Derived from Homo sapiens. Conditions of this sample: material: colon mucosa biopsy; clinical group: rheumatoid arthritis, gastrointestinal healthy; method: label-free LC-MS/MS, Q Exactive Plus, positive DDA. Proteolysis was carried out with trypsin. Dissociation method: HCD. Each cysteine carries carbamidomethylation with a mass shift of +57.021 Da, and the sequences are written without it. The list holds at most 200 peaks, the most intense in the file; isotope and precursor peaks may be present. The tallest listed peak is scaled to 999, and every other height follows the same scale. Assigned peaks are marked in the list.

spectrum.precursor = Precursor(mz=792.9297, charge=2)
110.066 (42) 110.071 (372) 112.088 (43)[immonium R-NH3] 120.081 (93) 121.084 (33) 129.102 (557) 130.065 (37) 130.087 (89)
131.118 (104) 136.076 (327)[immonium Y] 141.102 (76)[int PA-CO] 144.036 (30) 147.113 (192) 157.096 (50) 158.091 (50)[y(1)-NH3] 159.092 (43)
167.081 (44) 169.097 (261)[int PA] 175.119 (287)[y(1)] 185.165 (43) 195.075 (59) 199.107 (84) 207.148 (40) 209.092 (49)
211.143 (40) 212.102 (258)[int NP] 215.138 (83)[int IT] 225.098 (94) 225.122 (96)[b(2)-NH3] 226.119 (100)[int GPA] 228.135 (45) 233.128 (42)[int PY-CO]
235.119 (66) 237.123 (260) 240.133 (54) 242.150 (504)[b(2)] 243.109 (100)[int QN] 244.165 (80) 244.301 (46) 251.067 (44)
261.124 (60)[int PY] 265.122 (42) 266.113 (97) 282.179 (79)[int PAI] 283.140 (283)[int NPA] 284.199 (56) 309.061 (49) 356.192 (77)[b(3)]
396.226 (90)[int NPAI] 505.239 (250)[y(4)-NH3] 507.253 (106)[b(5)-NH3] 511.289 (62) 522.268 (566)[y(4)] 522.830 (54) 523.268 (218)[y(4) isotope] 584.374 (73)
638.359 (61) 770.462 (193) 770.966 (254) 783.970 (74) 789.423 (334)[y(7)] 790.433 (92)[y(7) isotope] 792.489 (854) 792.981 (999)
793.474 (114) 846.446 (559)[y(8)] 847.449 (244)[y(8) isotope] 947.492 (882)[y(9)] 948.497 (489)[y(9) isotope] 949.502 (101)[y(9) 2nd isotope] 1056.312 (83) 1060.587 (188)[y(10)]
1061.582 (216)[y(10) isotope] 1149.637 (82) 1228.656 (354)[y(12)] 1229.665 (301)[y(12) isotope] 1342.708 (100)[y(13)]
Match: LQNPAITGPAVPYSR picked at isotope +1 (0.90)
Mods: none
Elemental formula: C71H114N20O21
Monoisotopic mass: 1582.8467 Da
Protein: E3 ubiquitin-protein ligase NEDD4-like (NEDD4L, Q96PU5)
Protein positions: 581-595
Protein's organism: Homo sapiens
Measured neutral mass: 1583.845 Da (M+1 peak)
Residues whose order the peaks leave open: L1-Q2, P4-A5, P9-V11, P12-S14